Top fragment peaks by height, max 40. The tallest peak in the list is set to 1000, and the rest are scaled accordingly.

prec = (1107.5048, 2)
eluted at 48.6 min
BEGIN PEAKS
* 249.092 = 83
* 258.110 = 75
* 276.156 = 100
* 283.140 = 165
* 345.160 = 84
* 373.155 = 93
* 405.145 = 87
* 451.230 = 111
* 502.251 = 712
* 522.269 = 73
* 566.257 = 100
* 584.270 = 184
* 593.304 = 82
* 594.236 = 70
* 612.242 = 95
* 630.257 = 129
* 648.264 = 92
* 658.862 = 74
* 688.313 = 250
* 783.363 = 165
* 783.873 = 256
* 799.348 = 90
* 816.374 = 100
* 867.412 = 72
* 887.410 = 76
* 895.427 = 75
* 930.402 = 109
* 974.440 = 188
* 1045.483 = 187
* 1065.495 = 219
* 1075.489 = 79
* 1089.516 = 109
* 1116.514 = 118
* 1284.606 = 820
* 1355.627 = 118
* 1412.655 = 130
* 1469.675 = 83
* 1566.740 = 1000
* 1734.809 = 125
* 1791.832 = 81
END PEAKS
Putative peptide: SSTM(+15.99)GPAPGGAPAAASAQGEPEEK - very high
Modifications: oxidation on M4
Chemical formula: C90H144N26O37S
Intensity explained: 81%
Cleavages seen: 15 of 23
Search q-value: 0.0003
Taxon: Caenorhabditis elegans
Assigned peaks:
TM(+15.99) internal: 249.092
b3-H2O: 258.110
y2: 276.156
APGG internal: 283.140
M(+15.99)GPA internal: 373.155
b4-H2O: 405.145
PAPGGA internal: 451.230
y4: 502.251
b7-CH4SO: 584.270
b7-H2O: 630.257
b7: 648.264
y6: 688.313
y17++: 783.873
y7-NH3: 799.348
y7: 816.374
y8: 887.410
b11: 930.402
y9: 974.440
y10: 1045.483
y11: 1116.514
y13: 1284.606
y14: 1355.627
y15: 1412.655
y16: 1469.675
y17: 1566.740
y19: 1734.809
y20: 1791.832

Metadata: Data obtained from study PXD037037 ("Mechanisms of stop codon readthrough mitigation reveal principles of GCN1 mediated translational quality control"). The study covers Caenorhabditis elegans and Homo sapiens. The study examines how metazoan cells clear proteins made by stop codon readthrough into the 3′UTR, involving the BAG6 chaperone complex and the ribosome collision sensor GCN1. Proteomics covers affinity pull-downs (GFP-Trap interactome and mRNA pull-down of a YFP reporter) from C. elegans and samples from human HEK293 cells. Enzymatic digestion was performed using trypsin. The measurements used Q Exactive HF as the mass spectrometer and HCD for fragmentation.